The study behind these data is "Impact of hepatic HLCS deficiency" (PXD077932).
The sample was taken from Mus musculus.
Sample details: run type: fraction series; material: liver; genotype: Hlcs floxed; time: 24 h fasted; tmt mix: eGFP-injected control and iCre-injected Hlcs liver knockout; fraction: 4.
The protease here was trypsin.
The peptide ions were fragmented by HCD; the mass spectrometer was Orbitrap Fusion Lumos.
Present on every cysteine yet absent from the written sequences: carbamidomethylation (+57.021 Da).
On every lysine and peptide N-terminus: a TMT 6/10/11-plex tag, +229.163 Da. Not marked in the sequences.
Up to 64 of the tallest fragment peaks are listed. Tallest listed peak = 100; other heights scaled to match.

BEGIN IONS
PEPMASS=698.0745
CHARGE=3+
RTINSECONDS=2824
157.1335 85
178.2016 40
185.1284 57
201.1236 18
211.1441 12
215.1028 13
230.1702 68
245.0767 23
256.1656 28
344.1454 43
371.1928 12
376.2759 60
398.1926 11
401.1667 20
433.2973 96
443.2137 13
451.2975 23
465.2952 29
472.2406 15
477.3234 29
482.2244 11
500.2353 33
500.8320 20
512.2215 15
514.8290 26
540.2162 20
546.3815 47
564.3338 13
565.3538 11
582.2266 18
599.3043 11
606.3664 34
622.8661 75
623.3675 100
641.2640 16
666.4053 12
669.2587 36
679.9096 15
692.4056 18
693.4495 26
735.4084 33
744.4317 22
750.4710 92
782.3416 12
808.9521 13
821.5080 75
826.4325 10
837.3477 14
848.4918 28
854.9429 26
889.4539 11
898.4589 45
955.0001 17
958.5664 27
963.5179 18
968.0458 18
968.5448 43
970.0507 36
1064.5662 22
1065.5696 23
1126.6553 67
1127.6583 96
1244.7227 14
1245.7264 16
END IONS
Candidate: KGPSTVTDLEETK [secure]
PTMs: only the fixed ones; Theoretical neutral mass: 2091.2032 Da; Intensity explained: 30%; Bond coverage: 8 of 12; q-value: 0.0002; From protein: AP-2 complex subunit alpha-2 (Ap2a2, P17427); Organism: Mus musculus; Residues the ladder does not order: K1-T5
Labelled peaks:
230.1702: intact tag
376.2759: y1+
465.2952: b5++
477.3234: y2+
514.8290: b6++
565.3538: b7++
606.3664: y3+
622.8661: b8++
623.3675: b8++ isotope
692.4056: prec-NH3+++
735.4084: y4+
848.4918: y5+
963.5179: y6+
1064.5662: y7+
1065.5696: y7+ isotope
1244.7227: b8+
1245.7264: b8+ isotope